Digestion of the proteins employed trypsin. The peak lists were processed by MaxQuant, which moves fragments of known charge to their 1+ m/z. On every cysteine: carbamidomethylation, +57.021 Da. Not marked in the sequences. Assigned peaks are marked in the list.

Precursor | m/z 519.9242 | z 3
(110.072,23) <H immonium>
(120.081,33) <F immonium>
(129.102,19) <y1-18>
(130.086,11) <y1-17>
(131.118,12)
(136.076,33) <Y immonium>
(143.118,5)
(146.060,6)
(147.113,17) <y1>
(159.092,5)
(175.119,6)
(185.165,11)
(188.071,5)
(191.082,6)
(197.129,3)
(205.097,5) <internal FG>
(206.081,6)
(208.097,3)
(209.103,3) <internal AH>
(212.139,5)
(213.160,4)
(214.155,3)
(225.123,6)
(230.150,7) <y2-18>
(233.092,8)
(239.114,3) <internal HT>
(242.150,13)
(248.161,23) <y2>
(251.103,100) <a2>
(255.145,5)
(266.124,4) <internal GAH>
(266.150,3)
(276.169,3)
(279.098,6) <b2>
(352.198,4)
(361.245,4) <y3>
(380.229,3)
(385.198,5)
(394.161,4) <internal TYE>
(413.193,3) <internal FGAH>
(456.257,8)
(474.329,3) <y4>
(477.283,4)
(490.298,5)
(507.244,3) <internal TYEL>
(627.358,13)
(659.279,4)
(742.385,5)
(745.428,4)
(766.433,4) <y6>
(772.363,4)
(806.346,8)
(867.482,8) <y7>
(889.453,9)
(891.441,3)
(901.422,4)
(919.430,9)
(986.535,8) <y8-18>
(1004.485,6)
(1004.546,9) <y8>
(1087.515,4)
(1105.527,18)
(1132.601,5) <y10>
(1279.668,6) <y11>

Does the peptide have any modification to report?
Modifications to report: none.

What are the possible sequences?
1. DYFGAHTYELITK - firm, 99%

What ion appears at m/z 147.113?
You are looking at y1 at m/z 147.113, which corresponds to the last residue (K), charge 1+.